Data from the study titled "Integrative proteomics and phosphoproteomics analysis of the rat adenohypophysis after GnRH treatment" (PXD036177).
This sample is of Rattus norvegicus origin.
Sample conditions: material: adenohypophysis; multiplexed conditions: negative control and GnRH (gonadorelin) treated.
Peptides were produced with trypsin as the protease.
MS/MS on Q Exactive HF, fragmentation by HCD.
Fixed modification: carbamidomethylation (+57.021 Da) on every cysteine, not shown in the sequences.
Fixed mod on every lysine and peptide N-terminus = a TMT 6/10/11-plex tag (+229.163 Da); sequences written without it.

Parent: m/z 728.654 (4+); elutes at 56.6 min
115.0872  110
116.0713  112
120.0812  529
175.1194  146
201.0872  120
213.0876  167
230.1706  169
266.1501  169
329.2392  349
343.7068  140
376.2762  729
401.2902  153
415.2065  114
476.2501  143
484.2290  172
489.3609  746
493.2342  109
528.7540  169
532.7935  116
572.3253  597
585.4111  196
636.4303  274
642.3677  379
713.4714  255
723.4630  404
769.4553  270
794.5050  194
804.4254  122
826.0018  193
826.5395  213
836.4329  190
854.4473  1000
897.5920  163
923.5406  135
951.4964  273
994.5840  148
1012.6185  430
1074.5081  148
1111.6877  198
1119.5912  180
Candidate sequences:
#1 VPSEPDPPAPLAEGAFLAEASFLK | very high
Modified residues: only the fixed ones
Elemental formula: C130[13C]8H213N27[15N]2O39
Intensity explained: 59%
Bond coverage: 12 of 23
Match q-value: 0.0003
Protein match: Zinc finger protein 687 (Zfp687, D3ZT56)
Taxon: Rattus norvegicus
Neutral mass: 2910.587 Da
Order taken from the database: P2-E4, P5-D6, P8-A9, P10-L17
Explained peaks: 120.0812: immonium F; 201.0872: internal-AE; 213.0876: internal-PD; 230.1706: whole tag; 266.1501: internal-PPA; 329.2392: b1; 376.2762: y1; 489.3609: y2; 636.4303: y3; 642.3677: b4; 723.4630: y4; 794.5050: y5; 836.4329: b6-H2O; 854.4473: b6; 923.5406: y6; 951.4964: b7; 994.5840: y7; 1119.5912: b9